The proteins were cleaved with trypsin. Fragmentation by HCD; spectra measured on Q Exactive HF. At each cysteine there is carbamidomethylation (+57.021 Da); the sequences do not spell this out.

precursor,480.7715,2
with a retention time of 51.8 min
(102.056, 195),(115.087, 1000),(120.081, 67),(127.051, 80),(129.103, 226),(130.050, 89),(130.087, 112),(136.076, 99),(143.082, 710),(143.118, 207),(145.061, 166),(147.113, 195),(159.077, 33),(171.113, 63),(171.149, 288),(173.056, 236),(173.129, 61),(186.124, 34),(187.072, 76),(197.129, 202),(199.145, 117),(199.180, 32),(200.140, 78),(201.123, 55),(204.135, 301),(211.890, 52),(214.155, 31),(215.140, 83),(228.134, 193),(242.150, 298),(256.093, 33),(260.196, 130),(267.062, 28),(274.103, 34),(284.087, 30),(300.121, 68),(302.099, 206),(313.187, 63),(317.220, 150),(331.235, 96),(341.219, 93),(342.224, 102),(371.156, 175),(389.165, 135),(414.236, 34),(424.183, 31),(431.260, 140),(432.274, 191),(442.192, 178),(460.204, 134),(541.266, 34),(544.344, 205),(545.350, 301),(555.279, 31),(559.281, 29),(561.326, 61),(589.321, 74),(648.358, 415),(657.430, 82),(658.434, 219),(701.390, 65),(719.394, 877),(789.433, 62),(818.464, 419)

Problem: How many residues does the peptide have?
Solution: 9 residues.

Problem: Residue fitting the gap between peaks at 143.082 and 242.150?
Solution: The gap equals 99.068 and corresponds to valine (V), which has a residue mass of 99.068.

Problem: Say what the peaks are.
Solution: [(147.113, "y(1) +K"), (260.196, "y(2) +I"), (331.235, "y(3) +A"), (561.326, "y(5) +ET"), (648.358, "y(6) +S"), (719.394, "y(7) +A"), (818.464, "y(8) +V"), (143.082, "b(1) +(carb)-V"), (242.150, "b(2) +V"), (313.187, "b(3) +A"), (129.103, "y(1)-H2O"), (130.087, "y(1)-NH3"), (701.390, "y(7)-H2O"), (115.087, "a(1)"), (214.155, "a(2)"), (143.118, "VA-CO internal"), (159.077, "AS internal"), (171.113, "VA internal"), (389.165, "ASET internal"), (102.056, "imm(E)")]

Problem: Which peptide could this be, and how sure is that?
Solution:
#1 (carb)-VVASETAIK, 0.85

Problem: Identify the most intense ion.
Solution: That peak, m/z 115.087, is a(1): the first residue (V), charge 1+, minus CO.

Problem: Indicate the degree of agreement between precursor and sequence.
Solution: Compared with the calculated m/z (480.7717), the error amounts to -0.3 ppm.

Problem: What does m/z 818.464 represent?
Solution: m/z 818.464 is due to y(8), that is, the last 8 residues (VASETAIK), charge 1+.